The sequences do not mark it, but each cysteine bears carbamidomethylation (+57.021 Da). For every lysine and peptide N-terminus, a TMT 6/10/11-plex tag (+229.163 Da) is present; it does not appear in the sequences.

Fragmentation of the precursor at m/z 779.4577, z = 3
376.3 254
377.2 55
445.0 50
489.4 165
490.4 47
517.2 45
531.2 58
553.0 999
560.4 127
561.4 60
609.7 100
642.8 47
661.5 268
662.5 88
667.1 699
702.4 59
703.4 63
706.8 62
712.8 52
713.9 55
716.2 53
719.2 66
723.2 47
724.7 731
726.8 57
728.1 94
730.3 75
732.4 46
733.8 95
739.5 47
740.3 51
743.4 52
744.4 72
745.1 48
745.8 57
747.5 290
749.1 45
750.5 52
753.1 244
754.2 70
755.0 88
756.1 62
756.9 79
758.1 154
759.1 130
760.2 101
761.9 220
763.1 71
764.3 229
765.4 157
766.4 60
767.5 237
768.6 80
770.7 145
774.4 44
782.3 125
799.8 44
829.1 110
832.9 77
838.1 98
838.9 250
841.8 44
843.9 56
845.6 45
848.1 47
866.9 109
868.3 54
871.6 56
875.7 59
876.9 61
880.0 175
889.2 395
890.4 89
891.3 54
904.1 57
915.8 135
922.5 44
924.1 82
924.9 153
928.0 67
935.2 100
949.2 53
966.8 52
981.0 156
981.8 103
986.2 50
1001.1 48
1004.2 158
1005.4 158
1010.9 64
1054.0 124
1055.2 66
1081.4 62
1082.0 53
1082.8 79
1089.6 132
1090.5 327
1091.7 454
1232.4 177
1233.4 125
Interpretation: STIKTDLDDDITALK
Posterior probability: 0.75
Alternative assignments: RM(ox)EANTQKEITALK 0.25
More than one peptide fits the precursor and some of the fragments.
Measured neutral mass: 2335.351 Da
Marked peaks, taking the likeliest candidate: b6 2+ at 553.0 | y11 2+ or b9 2+ at 724.7 | b8 2+ at 667.1 | b12 2+ or y6 at 889.2 | y4 at 661.5 | y1 at 376.3 | y9 at 1232.4 | b12-H2O 2+ at 880.0 | y2 at 489.4 | b14 2+ at 981.0 | b13 2+ at 924.9 | y3 or y8 2+ at 560.4 | b10 2+ at 782.3 | y9 iso1 at 1233.4 | b7 2+ at 609.7 | y4 iso1 at 662.5 | b3 at 531.2 | y1 iso1 at 377.2 | y2 iso1 at 490.4 | y5 at 774.4

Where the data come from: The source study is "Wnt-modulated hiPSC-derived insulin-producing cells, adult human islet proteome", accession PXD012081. Organism of origin: Homo sapiens. Protein cleavage by trypsin. Precursors were fragmented using CID; instrument: Orbitrap Fusion. Fragment m/z values are accurate only to about 0.5.